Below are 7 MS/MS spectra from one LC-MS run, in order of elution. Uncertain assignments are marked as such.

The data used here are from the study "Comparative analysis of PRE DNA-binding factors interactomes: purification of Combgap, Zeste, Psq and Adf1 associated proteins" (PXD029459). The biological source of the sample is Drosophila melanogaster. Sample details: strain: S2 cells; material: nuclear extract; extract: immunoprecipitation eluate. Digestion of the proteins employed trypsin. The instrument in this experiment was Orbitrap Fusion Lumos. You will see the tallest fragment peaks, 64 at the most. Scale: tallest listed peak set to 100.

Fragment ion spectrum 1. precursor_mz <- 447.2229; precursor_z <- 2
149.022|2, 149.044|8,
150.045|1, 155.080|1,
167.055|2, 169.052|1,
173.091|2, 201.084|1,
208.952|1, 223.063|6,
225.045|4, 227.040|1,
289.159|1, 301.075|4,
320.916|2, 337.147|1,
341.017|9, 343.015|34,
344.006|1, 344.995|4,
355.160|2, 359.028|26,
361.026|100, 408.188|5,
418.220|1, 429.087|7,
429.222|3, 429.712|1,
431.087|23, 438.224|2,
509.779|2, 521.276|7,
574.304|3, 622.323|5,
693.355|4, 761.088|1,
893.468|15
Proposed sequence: EAATLNM[Oxidation]K, highly likely, 90%
Elemental formula: C36H64N10O14S | Source protein: Serine/threonine-protein phosphatase PP2A 65 kDa regulatory subunit (Pp2A-29B, P36179) | Location: 462-469 | Residues whose order the peaks leave open: E1-A2, N6-K8
What each peak is:
  408.188 y3+ +NM[Oxidation]K
  521.276 y4+ +L
  622.323 y5+ +T
  693.355 y6+ +A
  201.084 b2+ +EA
  355.160 b4-H2O+
  173.091 a2+
  438.224 precursor-H2O++

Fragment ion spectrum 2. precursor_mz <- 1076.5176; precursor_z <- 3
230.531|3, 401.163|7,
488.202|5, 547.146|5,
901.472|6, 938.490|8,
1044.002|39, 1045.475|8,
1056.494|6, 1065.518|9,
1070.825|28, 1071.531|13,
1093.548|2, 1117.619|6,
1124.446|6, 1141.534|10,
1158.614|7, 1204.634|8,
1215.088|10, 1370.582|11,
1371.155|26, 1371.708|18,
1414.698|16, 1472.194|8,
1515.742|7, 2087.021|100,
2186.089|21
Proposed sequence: TPSDSPTNNQVPDRELGTNSSETANDVILR, about even, 60%
What each peak is:
  1204.634 y11+
  2087.021 y19+
  1044.002 y19++
  2186.089 y20+ +V
  1093.548 y20++
  401.163 b4+
  488.202 b5+ +S
  1141.534 b11+
  1070.825 precursor-NH3+++

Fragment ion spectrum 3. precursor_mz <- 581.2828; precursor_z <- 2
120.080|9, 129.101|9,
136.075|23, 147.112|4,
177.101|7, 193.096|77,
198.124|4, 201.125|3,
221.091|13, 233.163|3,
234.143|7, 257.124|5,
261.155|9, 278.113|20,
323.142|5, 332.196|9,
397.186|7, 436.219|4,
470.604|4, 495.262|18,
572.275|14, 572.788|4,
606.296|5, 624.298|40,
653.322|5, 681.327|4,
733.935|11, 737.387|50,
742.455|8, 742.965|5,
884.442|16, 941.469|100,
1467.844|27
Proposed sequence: GYGFIEYANK, almost certain, 99%
Elemental formula: C55H76N12O16 | Source protein: Poly(U)-binding-splicing factor hfp (hfp, Q8T6B9) | Location: 269-278 | Residues whose order the peaks leave open: G1-Y2
What each peak is:
  147.112 y1+ +K
  261.155 y2+ +N
  332.196 y3+ +A
  495.262 y4+ +Y
  624.298 y5+ +E
  737.387 y6+ +I
  884.442 y7+ +F
  941.469 y8+ +G
  221.091 b2+ +GY
  278.113 b3+ +G
  129.101 y1-H2O+
  606.296 y5-H2O+
  193.096 a2+
  572.275 precursor-H2O++
  120.080 Imm-F
  136.075 Imm-Y

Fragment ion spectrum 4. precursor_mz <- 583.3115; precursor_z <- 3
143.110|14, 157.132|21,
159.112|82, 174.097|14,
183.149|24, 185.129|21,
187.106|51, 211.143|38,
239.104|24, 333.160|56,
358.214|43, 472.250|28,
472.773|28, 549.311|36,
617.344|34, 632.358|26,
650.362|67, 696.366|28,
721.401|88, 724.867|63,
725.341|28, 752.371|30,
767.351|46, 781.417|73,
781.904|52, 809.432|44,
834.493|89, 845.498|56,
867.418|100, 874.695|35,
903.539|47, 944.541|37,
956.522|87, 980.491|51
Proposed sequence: SVLGEGNFVLDVENKK, highly likely, 90%
Elemental formula: C77H126N20O26 | Residues whose order the peaks leave open: S1-V2, E5-F8, V9-K16
What each peak is:
  944.541 y8+
  472.773 y8++
  696.366 y12++
  724.867 y13++ +G
  781.417 y14++ +L
  187.106 b2+ +SV
  159.112 a2+

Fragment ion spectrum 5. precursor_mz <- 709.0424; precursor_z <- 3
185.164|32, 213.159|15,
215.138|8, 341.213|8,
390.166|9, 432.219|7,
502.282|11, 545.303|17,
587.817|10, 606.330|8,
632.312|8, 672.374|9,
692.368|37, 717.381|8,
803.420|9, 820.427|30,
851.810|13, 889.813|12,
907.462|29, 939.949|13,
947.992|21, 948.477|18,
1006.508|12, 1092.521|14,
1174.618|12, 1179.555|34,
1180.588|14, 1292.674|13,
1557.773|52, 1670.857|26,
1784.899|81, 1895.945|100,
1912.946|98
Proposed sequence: LVQNIAGHLSNASQFLQER, almost certain, 99%
Elemental formula: C92H149N29O29 | Source protein: Catalase (Cat, P17336) | Location: 460-478 | Residues whose order the peaks leave open: A6-H8, S10-A12, Q17-R19
What each peak is:
  432.219 y3+ +QER
  545.303 y4+ +L
  692.368 y5+ +F
  820.427 y6+ +Q
  907.462 y7+ +S
  1179.555 y10+ +SNA
  1292.674 y11+ +L
  1557.773 y14+ +AGH
  1670.857 y15+ +I
  1784.899 y16+ +N
  1912.946 y17+ +Q
  1006.508 y18++ +V
  213.159 b2+ +LV
  341.213 b3+ +Q
  717.381 b14++
  1895.945 y17-NH3+
  947.992 y17-H2O++
  948.477 y17-NH3++
  185.164 a2+

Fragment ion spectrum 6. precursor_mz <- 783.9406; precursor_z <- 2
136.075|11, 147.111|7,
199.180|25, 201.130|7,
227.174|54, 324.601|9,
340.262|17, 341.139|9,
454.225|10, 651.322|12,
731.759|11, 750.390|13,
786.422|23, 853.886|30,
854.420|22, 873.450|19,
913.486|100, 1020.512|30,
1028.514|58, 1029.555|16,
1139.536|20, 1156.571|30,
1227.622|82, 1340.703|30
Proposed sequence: ILIAQDPNLEELAK, highly likely, 90%
Elemental formula: C70H119N17O23 | Source protein: GH23390p (Dmel\CG6028, Q95SI7) | Location: 46-59 | Residues whose order the peaks leave open: P7-A13
What each peak is:
  147.111 y1+ +K
  913.486 y8+
  1028.514 y9+ +D
  1156.571 y10+ +Q
  1227.622 y11+ +A
  1340.703 y12+ +I
  227.174 b2+ +IL
  340.262 b3+ +I
  1139.536 y10-NH3+
  199.180 a2+
  454.225 int PNLE

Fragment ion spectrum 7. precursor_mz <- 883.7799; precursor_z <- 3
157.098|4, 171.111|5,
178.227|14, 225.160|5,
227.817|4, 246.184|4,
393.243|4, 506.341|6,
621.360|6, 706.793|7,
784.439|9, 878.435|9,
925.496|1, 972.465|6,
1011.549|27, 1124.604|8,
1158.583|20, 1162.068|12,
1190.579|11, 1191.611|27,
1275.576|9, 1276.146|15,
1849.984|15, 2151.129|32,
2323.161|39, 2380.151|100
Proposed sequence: VGLGGDGEDTHVQM[Oxidation]LLNLYDLFVK, highly likely, 90%
Elemental formula: C118H185N29O38S | Residues whose order the peaks leave open: V1-G2, G5-D9, T10-L16, N17-L18, V23-K24
What each peak is:
  246.184 y2+ +VK
  393.243 y3+ +F
  506.341 y4+ +L
  621.360 y5+ +D
  784.439 y6+ +Y
  1011.549 y8+ +NL
  1849.984 y15+
  925.496 y15++
  2323.161 y20+
  1162.068 y20++
  2380.151 y21+ +G
  1190.579 y21++
  157.098 b2+ +VG
  1158.583 y21-CH4SO++
  171.111 int GL